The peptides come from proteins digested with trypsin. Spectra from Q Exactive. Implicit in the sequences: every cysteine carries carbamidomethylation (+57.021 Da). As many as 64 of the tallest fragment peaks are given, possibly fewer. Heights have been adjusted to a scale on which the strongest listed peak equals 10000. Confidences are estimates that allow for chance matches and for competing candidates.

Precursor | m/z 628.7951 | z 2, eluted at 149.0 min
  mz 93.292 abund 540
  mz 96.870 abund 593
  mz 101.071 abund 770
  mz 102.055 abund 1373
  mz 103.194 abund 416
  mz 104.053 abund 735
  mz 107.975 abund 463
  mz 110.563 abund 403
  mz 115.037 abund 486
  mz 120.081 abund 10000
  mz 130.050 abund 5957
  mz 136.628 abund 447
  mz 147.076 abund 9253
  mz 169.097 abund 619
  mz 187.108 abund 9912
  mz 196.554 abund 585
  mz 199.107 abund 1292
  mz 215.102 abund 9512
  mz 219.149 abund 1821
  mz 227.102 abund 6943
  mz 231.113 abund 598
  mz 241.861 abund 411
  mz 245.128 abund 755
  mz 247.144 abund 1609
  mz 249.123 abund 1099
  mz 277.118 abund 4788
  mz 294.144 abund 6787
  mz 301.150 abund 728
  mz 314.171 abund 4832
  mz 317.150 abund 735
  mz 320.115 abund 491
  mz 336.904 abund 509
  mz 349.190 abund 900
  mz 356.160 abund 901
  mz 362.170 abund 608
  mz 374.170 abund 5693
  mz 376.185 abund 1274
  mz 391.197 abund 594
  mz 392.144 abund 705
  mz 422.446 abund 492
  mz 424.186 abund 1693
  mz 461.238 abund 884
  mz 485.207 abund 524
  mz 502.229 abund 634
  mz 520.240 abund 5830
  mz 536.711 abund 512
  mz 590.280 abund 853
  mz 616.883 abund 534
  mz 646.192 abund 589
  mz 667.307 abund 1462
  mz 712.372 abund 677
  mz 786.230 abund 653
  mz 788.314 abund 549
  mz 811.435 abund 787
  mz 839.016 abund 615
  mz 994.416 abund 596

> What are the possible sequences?
DVVFEFPEFQ
Match probability: 99%

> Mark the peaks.
147.076,y1 +Q
294.144,y2 +F
520.240,y4 +PE
667.307,y5 +F
215.102,b2 +DV
314.171,b3 +V
461.238,b4 +F
590.280,b5 +E
130.050,y1-17
277.118,y2-17
502.229,y4-18
187.108,a2
199.107,PE-28 internal
219.149,VF-28 internal
227.102,PE internal
245.128,FP internal
247.144,VF internal
356.160,EFP-18 internal
374.170,EFP internal
376.185,VFE internal
424.186,FEF internal
101.071,imm(Q)
102.055,imm(E)
120.081,imm(F)

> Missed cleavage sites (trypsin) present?
There are none.

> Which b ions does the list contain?
b2, b3, b4 and b5.

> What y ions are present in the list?
y1, y2, y4 and y5.

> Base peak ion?
The ion imm(F) accounts for m/z 120.081: the immonium ion of phenylalanine.